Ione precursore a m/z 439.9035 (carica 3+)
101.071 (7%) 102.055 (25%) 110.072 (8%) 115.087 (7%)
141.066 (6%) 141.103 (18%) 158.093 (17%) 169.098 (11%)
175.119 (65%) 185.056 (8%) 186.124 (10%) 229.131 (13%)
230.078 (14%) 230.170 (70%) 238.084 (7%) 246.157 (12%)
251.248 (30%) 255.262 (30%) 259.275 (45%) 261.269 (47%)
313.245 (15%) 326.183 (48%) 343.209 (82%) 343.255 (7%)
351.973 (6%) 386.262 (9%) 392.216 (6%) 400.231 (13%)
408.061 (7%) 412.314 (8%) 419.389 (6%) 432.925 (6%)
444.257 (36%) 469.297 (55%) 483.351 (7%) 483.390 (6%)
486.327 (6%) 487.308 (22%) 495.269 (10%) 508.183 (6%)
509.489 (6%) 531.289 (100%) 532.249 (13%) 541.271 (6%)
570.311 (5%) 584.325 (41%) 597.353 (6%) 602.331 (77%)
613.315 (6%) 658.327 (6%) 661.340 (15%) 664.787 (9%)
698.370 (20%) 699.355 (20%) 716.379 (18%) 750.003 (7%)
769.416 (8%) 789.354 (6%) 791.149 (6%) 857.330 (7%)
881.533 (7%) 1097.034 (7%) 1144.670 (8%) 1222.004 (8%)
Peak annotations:
y1 175.119
y2 246.157
y3 343.209
y4 444.257
y5 531.289
b2 487.308
b3 602.331
b4 716.379
y1-NH3 158.093
y2-NH3 229.131
y3-NH3 326.183
b2-H2O 469.297
b3-H2O 584.325
b4-H2O 698.370
b4-NH3 699.355
a1 102.055
PA-CO internal 141.103
PA internal 169.098
DN internal 230.078
tag ion 230.170
Ranked matches: {"EK(tmt)DNASTPAR": "99%"}
Modifications: a TMT 6/10/11-plex tag on K2; Error: -0.0 ppm; Intensity explained: 63%; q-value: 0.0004; Protein: Nucleolin (MGAL_10B047439, A0A8B6EPX2); Protein positions: 307-316; Protein's organism: Mytilus galloprovincialis; Measured neutral mass: 1316.689 Da; Stretches of unproven order: E1-K2

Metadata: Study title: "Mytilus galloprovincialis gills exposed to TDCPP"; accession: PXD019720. Sample organism: Mytilus galloprovincialis. Experimental condition: run type: fraction series; material: gills; mixed conditions: control, solvent control (acetone) and TDCPP 10 µg/L at 7 and 28 days; extract: high pH reversed-phase peptide fraction; fraction: fraction 1. Peptides were produced with trypsin as the protease. The instrument in this experiment was LTQ Orbitrap Elite.